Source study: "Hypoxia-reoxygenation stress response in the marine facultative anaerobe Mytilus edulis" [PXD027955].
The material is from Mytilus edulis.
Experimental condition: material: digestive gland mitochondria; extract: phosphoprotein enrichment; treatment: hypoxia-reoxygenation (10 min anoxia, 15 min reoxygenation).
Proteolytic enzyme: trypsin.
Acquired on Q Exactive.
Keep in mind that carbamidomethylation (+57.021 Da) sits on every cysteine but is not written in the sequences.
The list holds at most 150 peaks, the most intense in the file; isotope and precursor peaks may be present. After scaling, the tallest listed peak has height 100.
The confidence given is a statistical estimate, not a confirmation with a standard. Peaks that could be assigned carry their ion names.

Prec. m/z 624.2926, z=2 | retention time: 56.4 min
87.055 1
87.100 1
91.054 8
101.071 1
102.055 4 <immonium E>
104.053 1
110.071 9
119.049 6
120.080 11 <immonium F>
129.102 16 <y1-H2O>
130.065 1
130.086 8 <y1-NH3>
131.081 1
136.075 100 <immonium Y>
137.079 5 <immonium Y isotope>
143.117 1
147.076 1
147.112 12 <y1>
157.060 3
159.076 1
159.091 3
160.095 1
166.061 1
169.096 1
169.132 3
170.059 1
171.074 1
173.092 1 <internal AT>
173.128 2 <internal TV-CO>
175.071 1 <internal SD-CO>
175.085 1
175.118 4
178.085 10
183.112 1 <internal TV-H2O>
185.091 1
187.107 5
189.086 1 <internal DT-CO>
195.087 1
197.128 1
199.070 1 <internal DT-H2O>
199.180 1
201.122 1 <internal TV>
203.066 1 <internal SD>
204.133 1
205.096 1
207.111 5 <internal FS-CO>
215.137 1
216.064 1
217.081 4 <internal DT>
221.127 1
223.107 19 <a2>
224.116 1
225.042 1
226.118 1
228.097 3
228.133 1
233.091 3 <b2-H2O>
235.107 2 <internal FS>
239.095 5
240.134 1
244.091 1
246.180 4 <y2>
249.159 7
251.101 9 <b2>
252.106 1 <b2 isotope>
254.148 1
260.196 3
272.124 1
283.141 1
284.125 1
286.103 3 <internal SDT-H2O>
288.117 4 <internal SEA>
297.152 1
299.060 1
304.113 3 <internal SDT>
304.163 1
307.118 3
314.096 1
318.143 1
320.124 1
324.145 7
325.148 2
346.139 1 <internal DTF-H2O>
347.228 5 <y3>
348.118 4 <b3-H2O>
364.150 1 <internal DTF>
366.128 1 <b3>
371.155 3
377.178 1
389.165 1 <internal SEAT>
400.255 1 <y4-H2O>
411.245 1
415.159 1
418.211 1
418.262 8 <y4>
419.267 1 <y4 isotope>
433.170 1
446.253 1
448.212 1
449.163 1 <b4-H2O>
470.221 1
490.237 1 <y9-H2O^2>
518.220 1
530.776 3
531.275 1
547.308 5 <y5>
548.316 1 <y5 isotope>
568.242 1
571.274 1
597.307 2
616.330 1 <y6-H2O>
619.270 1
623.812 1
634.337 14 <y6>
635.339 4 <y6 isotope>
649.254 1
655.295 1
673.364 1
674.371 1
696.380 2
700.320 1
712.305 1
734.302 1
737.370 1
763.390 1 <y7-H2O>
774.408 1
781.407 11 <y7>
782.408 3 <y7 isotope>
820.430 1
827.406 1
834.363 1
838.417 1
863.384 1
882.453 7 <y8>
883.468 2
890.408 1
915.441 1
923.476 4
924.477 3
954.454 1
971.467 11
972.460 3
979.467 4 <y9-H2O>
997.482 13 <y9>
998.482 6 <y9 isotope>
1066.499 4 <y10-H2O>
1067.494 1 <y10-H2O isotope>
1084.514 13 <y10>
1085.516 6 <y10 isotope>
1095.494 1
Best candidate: YSDTFSEATVK (99%)
Calculated mass: 1246.5717 Da
Precursor mass error: -0.9 ppm
Source protein: SWAP70 (MEDL_50662, A0A8S3U3N0)